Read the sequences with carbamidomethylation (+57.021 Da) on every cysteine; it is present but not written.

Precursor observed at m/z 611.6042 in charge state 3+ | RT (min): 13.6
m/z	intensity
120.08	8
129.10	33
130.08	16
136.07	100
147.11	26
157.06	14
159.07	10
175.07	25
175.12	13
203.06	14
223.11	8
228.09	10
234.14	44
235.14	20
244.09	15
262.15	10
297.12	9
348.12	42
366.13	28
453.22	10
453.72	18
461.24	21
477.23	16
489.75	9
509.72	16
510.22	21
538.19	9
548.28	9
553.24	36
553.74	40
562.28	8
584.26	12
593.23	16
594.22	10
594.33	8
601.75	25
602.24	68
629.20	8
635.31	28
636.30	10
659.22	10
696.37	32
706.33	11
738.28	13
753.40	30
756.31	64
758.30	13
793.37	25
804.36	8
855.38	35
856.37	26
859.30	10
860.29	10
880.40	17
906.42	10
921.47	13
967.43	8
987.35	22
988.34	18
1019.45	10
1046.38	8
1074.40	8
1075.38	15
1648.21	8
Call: SSASAGGSFNSSSASASQSR 0.90
Mods: none
Chemical formula: C70H113N25O33
Monoisotopic mass: 1831.7933 Da
Mass error: -1.4 ppm
Intensity explained: 15%
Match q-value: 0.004
Protein match: RNA helicase (ddx-19, Q22308)
Species: Caenorhabditis elegans
Neutral mass: 1831.791 Da
Peaks accounted for: 120.08 immonium F, 157.06 b2-H2O, 175.07 b2, 175.12 y1, 228.09 b3-H2O, 262.15 y2, 477.23 y4, 548.28 y5, 635.31 y6, 706.33 y7, 793.37 y8, 880.40 y9, 967.43 y10

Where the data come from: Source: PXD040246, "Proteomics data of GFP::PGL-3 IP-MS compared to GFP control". The analysed material came from Caenorhabditis elegans. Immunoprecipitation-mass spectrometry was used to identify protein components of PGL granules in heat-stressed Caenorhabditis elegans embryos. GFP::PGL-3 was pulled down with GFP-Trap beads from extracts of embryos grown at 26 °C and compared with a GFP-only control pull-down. The sample: material: embryos; treatment: heat stress (26 °C); extract: GFP-Trap immunoprecipitation. Cleaved with trypsin. Fragment spectra were generated by HCD and measured on Orbitrap Exploris 480.